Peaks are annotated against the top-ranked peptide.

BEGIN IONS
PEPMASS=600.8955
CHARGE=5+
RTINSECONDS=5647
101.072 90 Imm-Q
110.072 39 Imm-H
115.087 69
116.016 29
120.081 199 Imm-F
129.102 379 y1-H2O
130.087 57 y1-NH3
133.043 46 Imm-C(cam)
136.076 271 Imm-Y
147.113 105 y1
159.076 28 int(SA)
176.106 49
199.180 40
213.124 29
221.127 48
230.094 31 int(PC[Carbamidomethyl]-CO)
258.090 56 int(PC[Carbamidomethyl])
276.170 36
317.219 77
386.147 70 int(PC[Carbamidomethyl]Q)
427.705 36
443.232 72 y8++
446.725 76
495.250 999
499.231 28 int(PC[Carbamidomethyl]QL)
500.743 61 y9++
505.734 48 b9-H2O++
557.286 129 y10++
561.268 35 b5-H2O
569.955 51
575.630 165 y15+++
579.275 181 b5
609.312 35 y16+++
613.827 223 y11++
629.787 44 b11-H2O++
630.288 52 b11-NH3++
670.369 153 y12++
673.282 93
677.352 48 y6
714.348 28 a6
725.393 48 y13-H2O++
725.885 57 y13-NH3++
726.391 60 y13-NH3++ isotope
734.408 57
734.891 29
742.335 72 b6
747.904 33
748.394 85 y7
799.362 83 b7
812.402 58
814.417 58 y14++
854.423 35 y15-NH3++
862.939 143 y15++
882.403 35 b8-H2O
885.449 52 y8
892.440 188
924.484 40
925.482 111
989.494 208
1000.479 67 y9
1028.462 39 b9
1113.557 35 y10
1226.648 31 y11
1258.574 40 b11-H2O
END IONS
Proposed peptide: KYESAYGTQFTPC[Carbamidomethyl]QLLLDHANNSSKK
Match confidence: 99%
Next best: n/a
Calculated monoisotopic mass: 2999.4447 Da
Precursor mass error: -1.2 ppm
Backbone bonds with an ion: 15 of 25
Source protein: Trifunctional enzyme subunit alpha, mitochondrial (Hadha, Q8BMS1)
Measured neutral mass: 2999.441 Da
Order taken from the database: K1-A5, T8-Q9, C13-Q14, N21-K25

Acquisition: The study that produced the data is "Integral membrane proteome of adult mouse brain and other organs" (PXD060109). The biological source of the sample is Mus musculus. Sample conditions: genotype: wild type; material: heart; extract: integral membrane fraction (carbonate-extracted); time: adult. Digested with trypsin.